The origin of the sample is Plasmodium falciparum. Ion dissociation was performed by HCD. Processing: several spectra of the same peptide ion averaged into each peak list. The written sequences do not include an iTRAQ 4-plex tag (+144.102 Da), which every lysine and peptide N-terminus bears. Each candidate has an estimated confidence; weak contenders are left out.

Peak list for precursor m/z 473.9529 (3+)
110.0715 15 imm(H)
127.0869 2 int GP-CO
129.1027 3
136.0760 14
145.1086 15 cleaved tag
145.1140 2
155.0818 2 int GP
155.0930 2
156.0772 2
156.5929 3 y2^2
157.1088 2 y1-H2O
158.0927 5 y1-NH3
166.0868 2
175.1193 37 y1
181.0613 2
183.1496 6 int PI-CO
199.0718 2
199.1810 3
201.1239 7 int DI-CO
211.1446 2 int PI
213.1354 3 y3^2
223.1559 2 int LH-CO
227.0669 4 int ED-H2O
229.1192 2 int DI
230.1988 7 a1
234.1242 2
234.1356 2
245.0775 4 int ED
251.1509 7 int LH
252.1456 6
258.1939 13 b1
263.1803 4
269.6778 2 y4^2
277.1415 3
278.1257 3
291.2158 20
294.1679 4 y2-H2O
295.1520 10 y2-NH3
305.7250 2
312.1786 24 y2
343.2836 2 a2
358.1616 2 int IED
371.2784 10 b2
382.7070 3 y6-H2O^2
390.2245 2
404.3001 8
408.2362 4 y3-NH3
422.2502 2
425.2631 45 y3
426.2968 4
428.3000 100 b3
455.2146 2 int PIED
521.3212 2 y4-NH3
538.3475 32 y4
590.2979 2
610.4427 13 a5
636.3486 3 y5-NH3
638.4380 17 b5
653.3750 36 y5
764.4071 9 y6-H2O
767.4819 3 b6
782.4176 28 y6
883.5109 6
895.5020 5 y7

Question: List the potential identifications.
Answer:
1. LLGPIEDILHR 0.99

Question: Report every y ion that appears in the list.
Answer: y1, y2, y3, y4, y5, y6 and y7.

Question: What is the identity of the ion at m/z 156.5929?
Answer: At m/z 156.5929 the ion is y2^2, which denotes the last 2 residues (HR), charge 2+.

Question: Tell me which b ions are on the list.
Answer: b1, b2, b3, b5 and b6.